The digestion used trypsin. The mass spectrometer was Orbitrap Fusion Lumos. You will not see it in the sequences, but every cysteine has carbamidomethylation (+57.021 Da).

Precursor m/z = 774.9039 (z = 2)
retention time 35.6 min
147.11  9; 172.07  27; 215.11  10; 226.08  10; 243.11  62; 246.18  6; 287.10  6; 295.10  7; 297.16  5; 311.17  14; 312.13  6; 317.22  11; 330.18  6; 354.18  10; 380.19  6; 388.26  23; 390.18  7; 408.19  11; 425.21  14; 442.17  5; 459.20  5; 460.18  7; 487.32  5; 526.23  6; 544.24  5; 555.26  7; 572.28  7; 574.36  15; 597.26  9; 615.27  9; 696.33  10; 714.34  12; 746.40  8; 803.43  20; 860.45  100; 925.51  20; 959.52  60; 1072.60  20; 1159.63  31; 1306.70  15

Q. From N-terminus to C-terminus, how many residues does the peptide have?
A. The peptide has 17 residues.

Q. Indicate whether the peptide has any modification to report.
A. No modification to report.

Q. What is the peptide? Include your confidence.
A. NGAFSLVGGGDSVAAVK
Match probability: 99%

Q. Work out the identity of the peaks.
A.
147.11: y1
172.07: b2
215.11: a3
226.08: b3-NH3
243.11: b3
246.18: y2
287.10: GGGD internal
317.22: y3
388.26: y4
390.18: b4
459.20: b5-H2O
460.18: b5-NH3
487.32: y5
572.28: b6-H2O
574.36: y6
746.40: y8
803.43: y9
860.45: y10
959.52: y11
1072.60: y12
1159.63: y13
1306.70: y14

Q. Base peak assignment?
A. mz=860.45; ion=y10; description=the last 10 residues (GGGDSVAAVK), charge 1+